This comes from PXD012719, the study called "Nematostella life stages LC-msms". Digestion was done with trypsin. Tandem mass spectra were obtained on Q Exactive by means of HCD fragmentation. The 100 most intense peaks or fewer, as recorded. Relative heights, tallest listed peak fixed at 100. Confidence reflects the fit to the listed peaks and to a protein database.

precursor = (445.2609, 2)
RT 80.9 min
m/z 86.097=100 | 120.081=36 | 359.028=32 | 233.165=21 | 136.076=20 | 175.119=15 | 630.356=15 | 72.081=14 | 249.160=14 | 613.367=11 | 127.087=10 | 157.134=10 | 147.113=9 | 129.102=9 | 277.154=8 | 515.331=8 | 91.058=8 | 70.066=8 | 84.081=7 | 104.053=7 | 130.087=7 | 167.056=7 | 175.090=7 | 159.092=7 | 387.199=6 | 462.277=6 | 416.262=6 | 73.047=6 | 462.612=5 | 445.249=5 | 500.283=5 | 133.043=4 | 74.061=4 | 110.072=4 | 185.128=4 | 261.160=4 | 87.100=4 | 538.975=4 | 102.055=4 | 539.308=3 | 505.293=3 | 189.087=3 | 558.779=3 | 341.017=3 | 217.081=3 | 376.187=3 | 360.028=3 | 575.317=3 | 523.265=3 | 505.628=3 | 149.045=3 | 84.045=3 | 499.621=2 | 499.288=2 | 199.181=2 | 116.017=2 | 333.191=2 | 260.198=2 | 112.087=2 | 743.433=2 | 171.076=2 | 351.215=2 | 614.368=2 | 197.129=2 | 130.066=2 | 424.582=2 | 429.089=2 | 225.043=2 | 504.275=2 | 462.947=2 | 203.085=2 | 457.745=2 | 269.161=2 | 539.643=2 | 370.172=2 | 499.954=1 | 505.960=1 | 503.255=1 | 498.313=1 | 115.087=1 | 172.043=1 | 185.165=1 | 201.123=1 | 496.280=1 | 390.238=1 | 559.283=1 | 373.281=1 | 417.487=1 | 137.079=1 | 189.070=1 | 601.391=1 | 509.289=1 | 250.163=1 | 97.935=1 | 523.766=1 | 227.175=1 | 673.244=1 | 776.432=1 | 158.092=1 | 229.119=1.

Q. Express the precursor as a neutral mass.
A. It comes to 888.507 Da, via (m/z − 1.00728) × 2.

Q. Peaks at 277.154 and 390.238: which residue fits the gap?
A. Difference 113.084, in line with leucine or isoleucine (L/I) (residue mass 113.084).

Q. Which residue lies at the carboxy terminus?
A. Arginine, written R.

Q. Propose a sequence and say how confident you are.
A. LYLLPDR
Assignment confidence: 0.95

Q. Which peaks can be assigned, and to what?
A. 175.119: y1 | 387.199: y3 | 500.283: y4 | 613.367: y5 | 776.432: y6 | 277.154: b2 | 390.238: b3 | 158.092: y1-NH3 | 370.172: y3-NH3 | 249.160: a2 | 70.066: immonium P | 86.097: immonium L/I | 112.087: immonium R-NH3 | 136.076: immonium Y | 87.100: immonium L/I isotope | 137.079: immonium Y isotope | 250.163: a2 isotope | 614.368: y5 isotope

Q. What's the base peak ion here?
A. Assignment for m/z 86.097: immonium L/I, i.e. the immonium ion of leucine or isoleucine.

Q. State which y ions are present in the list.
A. y1, y3, y4, y5 and y6.